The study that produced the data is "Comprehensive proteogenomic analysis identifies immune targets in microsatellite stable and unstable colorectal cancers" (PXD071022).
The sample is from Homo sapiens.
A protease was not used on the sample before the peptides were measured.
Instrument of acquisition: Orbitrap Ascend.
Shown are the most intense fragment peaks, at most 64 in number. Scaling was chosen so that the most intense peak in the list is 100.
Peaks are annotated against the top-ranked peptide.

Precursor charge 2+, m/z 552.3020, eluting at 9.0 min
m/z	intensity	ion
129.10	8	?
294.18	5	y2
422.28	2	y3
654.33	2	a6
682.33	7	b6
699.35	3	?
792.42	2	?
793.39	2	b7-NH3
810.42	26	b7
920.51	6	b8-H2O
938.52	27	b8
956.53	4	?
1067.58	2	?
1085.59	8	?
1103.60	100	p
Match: RTHTGEKKF
Confidence: fairly confident, 90%
Precursor mass error: +1.0 ppm
Share of listed intensity explained: 86%
Measured neutral mass: 1102.589 Da
Order not shown by the fragments: R1-E6